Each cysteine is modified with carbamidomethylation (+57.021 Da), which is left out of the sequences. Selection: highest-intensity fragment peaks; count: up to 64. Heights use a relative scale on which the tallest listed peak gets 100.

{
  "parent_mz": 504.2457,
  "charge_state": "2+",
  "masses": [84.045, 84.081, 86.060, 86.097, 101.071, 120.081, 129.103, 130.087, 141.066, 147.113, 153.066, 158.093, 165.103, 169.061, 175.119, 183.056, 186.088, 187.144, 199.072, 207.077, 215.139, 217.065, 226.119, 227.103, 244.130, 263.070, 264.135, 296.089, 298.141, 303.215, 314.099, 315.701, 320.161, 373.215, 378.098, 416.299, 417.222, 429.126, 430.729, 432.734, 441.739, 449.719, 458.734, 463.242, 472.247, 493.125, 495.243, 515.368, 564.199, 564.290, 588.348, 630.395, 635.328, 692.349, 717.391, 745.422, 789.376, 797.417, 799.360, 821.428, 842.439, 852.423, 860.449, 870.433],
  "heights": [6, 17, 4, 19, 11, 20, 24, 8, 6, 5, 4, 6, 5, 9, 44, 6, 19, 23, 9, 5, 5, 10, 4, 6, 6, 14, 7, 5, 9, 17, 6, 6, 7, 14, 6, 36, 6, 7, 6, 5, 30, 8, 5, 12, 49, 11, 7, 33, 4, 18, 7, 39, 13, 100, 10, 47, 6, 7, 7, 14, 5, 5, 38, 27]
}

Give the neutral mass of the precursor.
Neutral mass: 1006.477 Da; formula: (m/z − 1.00728) × 2.

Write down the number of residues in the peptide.
8 amino acid residues.

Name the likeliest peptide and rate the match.
1. M[+15.9949]DDDVLKR (99%)

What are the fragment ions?
| m/z | ion |
|---|---|
| 472.247 | parent-CH4SO^2 |
| 745.422 | y6 |
| 175.119 | y1 |
| 630.395 | y5 |
| 860.449 | y7 |
| 416.299 | y3 |
| 515.368 | y4 |
| 86.097 | imm. L/I |
| 303.215 | y2 |
| 84.081 | imm. K-NH3 |
| 373.215 | y6^2 |
| 263.070 | b2 |
| 493.125 | b4 |
| 199.072 | b2-CH4SO |
| 429.126 | b4-CH4SO |
| 495.243 | parent-H2O^2 |
| 314.099 | b3-CH4SO |
| 158.093 | y1-NH3 |
| 430.729 | y7^2 |
| 378.098 | b3 |
| 315.701 | y5^2 |
| 842.439 | y7-H2O |

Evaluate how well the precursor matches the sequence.
The deviation from the calculated m/z of 504.2449 is +1.5 ppm.

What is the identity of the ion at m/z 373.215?
Peak m/z 373.215 -> y6^2: the last 6 residues (DDVLKR), charge 2+.

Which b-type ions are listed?
b2, b3 and b4.